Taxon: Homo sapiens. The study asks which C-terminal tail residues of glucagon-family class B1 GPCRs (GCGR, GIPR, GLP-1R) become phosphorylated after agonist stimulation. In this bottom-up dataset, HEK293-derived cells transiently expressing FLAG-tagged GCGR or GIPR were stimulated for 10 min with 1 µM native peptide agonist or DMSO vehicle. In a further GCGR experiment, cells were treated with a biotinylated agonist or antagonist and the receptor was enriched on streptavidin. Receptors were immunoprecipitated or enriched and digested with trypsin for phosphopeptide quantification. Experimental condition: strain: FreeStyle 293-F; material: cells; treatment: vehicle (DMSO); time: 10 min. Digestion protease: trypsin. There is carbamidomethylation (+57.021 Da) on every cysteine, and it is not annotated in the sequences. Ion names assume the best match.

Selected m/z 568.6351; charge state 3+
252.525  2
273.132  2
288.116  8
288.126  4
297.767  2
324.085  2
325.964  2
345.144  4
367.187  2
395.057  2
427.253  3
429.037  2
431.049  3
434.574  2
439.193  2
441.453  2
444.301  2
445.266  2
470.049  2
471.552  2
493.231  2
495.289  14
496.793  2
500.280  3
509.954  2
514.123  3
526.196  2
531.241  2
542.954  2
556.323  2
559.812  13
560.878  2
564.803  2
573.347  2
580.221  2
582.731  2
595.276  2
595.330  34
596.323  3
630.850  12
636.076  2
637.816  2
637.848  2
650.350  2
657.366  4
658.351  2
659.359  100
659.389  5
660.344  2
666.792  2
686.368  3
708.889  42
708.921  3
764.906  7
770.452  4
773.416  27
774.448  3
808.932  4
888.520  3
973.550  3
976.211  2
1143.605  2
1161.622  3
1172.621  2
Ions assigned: {"659.359": "y12++", "708.889": "y13++", "595.330": "y10++", "773.416": "y14++", "495.289": "y8++", "559.812": "y9++", "630.850": "y11++", "288.116": "b3", "764.906": "y14-NH3++", "657.366": "y5-NH3", "808.932": "y15++", "770.452": "y6-NH3", "888.520": "y7", "500.280": "internal TELR", "556.323": "y4-NH3", "573.347": "y4", "650.350": "y12-H2O++", "1172.621": "y10-NH3", "444.301": "y3"}
Match: SAEVGAAETTLTELRR, 99%
Formula: C70H122N22O27 | Precursor error: -0.9 ppm | Matched intensity: 73% | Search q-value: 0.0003 | Protein: Keratin, type I cytoskeletal 18 (KRT18, P05783) | Observed mass: 1702.883 Da | Residues whose order the peaks leave open: T10-T12, L14-R16